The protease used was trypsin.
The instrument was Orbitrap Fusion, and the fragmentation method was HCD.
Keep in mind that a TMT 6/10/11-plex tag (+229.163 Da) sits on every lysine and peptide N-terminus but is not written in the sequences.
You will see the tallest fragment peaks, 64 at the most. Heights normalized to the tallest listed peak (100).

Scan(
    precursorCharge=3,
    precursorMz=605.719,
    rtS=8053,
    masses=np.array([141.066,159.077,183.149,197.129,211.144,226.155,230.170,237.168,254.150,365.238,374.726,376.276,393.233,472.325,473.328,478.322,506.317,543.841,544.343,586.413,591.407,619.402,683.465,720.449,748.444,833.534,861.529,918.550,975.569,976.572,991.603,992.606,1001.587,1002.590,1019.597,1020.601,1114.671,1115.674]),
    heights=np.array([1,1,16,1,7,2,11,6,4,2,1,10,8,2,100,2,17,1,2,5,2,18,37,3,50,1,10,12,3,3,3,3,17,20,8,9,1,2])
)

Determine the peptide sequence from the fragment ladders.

The precursor m/z of 605.719 at charge 3+ translates to a neutral mass of 1814.135 Da.

y ladder, read from the C-terminal end, beginning with water plus a proton (19.018):
y1 376.276: +357.258 = K(+229.16)
y2 473.328: +97.052 = P
y3 586.413: +113.085 = L/I
y4 683.465: +97.052 = P
Gap from the last y ion to MH+: 1131.68 = a gap (residues unknown)

b ions read from the N-terminal end; the starting point is a proton (1.007):
b1 393.233: +392.226 = Y with the terminal +229.16
b2 506.317: +113.084 = L/I
b3 619.402: +113.085 = L/I
b4 748.444: +129.042 = E
b5 861.529: +113.085 = L/I
b6 918.550: +57.021 = G
b7 1019.597: +101.047 = T

Joining the ladders at b 1019.597 and y 683.465: 113.09 = L/I

The matched peptide reads YLIEIGTIPLPK and has a calculated mass of 1814.132 Da. The ladders do not distinguish L from I.

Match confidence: secure
Peak annotations:
ion	m/z
y1	376.276
y2	473.328
y2++	237.168
y3	586.413
y4	683.465
b1	393.233
b2	506.317
b3	619.402
b4	748.444
b5	861.529
b6	918.550
b7	1019.597
b7-H2O	1001.587
b8-H2O	1114.671
a1	365.238
a2	478.322
a3	591.407
a4	720.449
a5	833.534
a7	991.603
int(GT-H2O)	141.066
int(GT)	159.077
int(IP-CO)	183.149
int(IP)	211.144
cleaved tag	230.170
a7 isotope	992.606
b7-H2O isotope	1002.590
b7 isotope	1020.601
b8-H2O isotope	1115.674